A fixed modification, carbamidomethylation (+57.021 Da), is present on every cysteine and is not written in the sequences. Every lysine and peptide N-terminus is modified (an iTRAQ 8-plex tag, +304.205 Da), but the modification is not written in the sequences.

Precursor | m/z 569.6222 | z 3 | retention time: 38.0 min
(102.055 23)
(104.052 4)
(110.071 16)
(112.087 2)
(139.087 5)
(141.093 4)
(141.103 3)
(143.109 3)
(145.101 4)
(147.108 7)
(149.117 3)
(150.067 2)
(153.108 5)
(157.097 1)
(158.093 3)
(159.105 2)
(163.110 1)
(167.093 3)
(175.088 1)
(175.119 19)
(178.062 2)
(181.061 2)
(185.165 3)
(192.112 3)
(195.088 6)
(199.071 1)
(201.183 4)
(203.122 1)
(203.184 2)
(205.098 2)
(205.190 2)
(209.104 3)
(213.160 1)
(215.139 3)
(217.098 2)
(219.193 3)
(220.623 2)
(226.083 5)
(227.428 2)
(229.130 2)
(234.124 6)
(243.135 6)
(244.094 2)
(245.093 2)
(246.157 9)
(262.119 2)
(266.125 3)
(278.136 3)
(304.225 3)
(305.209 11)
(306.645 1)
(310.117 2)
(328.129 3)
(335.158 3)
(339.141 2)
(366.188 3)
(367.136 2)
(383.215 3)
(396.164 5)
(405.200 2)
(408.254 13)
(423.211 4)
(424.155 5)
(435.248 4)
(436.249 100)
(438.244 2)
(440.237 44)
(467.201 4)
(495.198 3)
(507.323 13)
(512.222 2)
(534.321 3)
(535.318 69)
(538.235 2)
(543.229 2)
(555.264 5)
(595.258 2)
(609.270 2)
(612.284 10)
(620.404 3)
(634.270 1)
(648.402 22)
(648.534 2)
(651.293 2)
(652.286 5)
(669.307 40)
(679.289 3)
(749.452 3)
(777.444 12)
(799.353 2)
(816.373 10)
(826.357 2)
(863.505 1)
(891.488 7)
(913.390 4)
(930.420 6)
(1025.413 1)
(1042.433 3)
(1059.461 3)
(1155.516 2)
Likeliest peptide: MVLENFGGDGHAR
Confidence in the match: 99%
Not ruled out: nothing close
Formula: C66[13C]7H115N22[15N]O22S
Precursor error: -3.8 ppm
Intensity explained: 81%
Bond coverage: 12 of 12
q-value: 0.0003
Measured neutral mass: 1705.845 Da
Order not shown by the fragments: none
Explained peaks: b1 at 436.249, b2 at 535.318, y4 at 440.237, y7 at 669.307, imm(E) at 102.055, b3 at 648.402, y1 at 175.119, imm(H) at 110.071, a1 at 408.254, a2 at 507.323, b4 at 777.444, y6 at 612.284, y8 at 816.373, y2 at 246.157, b5 at 891.488, internal GH at 195.088, y9 at 930.420, internal NF-CO at 234.124, internal LE at 243.135, y7-NH3 at 652.286, internal EN-H2O at 226.083, y5 at 555.264, y4-NH3 at 423.211, y9-NH3 at 913.390, imm(M) at 104.052, y3 at 383.215, y3-NH3 at 366.188, internal LE-CO at 215.139, internal VL-CO at 185.165, internal GH-CO at 167.093, internal GHA at 266.125, a3 at 620.404, y10-NH3 at 1042.433, y7++ at 335.158, a4 at 749.452, internal HA at 209.104, y3++ at 192.112, y1-NH3 at 158.093, y5++ at 278.136, y10 at 1059.461, internal NF at 262.119, internal EN at 244.094, y7-H2O at 651.293, imm(R-NH3) at 112.087, internal GDGH at 367.136, y11-NH3 at 1155.516, y4++ at 220.623, internal DGH at 310.117, internal FG at 205.098, y5-NH3 at 538.235, y6-NH3 at 595.258, y2-NH3 at 229.130, y8-NH3 at 799.353, y6++ at 306.645, internal VL at 213.160

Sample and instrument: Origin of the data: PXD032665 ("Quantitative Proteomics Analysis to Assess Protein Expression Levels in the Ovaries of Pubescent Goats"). Source organism: Capra hircus. Sample details: strain: Anhui white goat; material: ovary; itraq mix: prepubertal and pubertal ovaries. Digestion: trypsin. Mass spectrometer: Q Exactive HF.